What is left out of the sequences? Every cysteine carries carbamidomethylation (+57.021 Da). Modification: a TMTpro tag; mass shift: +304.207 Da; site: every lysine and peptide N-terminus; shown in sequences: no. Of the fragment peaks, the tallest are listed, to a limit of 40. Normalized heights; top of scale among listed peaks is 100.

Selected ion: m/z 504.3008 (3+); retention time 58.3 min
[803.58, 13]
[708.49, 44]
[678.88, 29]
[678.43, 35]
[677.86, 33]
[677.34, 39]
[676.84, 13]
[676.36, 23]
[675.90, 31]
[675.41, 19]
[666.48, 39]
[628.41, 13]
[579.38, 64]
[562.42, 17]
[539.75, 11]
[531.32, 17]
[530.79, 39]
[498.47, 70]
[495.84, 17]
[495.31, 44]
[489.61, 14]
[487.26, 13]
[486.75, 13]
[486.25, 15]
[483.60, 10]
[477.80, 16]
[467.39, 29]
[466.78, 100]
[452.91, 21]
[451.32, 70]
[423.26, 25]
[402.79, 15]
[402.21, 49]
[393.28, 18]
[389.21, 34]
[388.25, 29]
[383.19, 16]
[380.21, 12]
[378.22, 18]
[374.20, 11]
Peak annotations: 466.78 b5(2+), 498.47 prec-H2O(3+), 451.32 y1, 579.38 y2, 402.21 b4(2+), 708.49 y3, 530.79 b6(2+), 666.48 b3, 423.26 y4(2+), 562.42 y2-NH3, 803.58 b4
Candidates, best first:
1. LFTHEQK - fairly confident
Mods: only the fixed ones
Monoisotopic mass: 1509.8801 Da
Share of listed intensity explained: 47%
Cleavages seen: 4 of 6
From protein: Dihydrolipoyl dehydrogenase (KY5_0322, A0A291Q0T0)
Location: 62-68
Taxon: Streptomyces formicae
Precursor neutral mass: 1509.881 Da

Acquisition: Taxonomy: Streptomyces formicae. Sample conditions: material: whole-cell biomass; medium: SFM agar; time: 5 days growth. Proteolysis was carried out with trypsin. These are CID spectra acquired on Orbitrap Eclipse. Fragment masses are of low resolution, good to about 0.5 m/z.